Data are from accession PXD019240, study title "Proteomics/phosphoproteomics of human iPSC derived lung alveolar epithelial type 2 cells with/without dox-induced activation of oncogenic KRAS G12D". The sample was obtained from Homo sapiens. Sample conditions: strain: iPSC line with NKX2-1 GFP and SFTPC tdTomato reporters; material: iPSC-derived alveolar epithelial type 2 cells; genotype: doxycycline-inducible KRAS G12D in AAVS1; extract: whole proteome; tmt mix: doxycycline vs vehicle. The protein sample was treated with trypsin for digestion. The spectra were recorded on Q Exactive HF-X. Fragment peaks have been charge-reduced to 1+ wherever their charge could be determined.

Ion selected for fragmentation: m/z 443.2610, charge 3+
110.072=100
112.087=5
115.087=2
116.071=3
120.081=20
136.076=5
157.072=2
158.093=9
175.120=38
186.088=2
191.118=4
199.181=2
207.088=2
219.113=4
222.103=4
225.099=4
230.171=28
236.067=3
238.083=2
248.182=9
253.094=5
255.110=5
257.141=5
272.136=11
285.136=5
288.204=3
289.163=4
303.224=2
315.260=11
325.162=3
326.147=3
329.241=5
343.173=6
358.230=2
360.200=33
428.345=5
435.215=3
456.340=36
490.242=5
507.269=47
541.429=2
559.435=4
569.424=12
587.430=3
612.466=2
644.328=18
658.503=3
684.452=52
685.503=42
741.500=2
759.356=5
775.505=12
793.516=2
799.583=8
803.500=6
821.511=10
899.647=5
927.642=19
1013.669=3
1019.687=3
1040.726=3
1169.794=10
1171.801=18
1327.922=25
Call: [+229.1629]-LLLDHFANR (tentative, 60%); else [+229.1629]-ILLDHFANR (tentative, 40%)
The I/L forms fit the peaks equally well.
Annotation under the best match: 175.120 y1, 289.163 y2, 360.200 y3, 507.269 y4, 644.328 y5, 759.356 y6, 456.340 b2, 569.424 b3, 684.452 b4, 821.511 b5, 158.093 y1-NH3, 272.136 y2-NH3, 343.173 y3-NH3, 490.242 y4-NH3, 803.500 b5-H2O, 315.260 a1, 428.345 a2, 541.429 a3, 793.516 a5, 186.088 AN internal, 191.118 FA-CO internal, 219.113 FA internal, 225.099 DH-CO internal, 253.094 DH internal, 257.141 HF-CO internal, 285.136 HF internal, 110.072 immonium H, 112.087 immonium R-NH3, 120.081 immonium F, 230.171 cleaved tag